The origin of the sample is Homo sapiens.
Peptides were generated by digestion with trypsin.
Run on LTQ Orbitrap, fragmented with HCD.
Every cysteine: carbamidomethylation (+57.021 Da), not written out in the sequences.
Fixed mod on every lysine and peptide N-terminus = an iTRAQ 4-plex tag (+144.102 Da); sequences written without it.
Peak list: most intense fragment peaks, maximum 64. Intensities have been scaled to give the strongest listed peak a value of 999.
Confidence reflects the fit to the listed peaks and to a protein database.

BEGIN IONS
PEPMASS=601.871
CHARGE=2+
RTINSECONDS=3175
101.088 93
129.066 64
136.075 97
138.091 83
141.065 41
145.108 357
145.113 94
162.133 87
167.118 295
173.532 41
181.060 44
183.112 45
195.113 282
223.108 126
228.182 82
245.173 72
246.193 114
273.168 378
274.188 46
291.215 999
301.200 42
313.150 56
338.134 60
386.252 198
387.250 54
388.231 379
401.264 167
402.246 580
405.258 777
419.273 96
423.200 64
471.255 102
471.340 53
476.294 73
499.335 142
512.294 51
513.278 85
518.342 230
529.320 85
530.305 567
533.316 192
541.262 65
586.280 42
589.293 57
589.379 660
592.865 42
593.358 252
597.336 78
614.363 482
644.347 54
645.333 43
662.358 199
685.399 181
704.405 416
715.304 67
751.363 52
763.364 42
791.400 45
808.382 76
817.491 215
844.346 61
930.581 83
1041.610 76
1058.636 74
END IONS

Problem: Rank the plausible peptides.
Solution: QIIDAINK, near certain, 99%

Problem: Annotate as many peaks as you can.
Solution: y1 +K at 291.215; y2 +N at 405.258; y3 +I at 518.342; y4 +A at 589.379; y5 +D at 704.405; y6 +I at 817.491; y7 +I at 930.581; b1 +Q at 273.168; b2 +I at 386.252; b3 +I at 499.335; b4 +D at 614.363; b5 +A at 685.399; y1-NH3 at 274.188; y2-H2O at 387.250; y2-NH3 at 388.231; b4-NH3 at 597.336; a1 at 245.173; a3 at 471.340; prec-H2O++ at 592.865; prec-NH3++ at 593.358; intact tag at 145.108

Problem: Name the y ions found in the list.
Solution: y1, y2, y3, y4, y5, y6 and y7.

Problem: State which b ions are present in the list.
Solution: b1, b2, b3, b4 and b5.